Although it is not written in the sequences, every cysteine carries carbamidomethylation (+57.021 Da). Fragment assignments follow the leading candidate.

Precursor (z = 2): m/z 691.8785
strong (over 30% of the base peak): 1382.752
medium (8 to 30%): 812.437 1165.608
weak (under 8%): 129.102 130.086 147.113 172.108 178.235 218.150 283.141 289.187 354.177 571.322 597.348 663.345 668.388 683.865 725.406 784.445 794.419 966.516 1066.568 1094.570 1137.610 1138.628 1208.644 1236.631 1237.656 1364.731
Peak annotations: 129.102 = y1-H2O, 130.086 = y1-NH3, 147.113 = y1, 218.150 = y2, 283.141 = int PGQ, 289.187 = y3, 354.177 = int PGQA, 571.322 = y6, 597.348 = b7, 668.388 = b8, 725.406 = b9, 784.445 = a10, 812.437 = b10, 966.516 = b12, 1066.568 = y13-H2O, 1094.570 = b13, 1137.610 = y14-H2O, 1165.608 = b14, 1208.644 = y15-H2O, 1382.752 = prec
Assignment: RAAGAAVAGSPGQAAK (high)
Chemical formula: C57H99N21O19 | Explained intensity: 89% | From protein: SWI/SNF-related matrix-associated actin-dependent regulator of chromatin subfamily E member 1-like isoform X1 (LOC113500358, A0A7E5W8B8) | Location: 88-103 | Neutral mass: 1381.742 Da | Order not fixed by the main ion series: R1-V7, P11-G12

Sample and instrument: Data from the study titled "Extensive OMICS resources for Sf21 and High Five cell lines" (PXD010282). Species listed for the study: Spodoptera frugiperda and Trichoplusia ni. The peptides come from proteins digested with trypsin. Note that fragments of known charge are reported as if singly charged.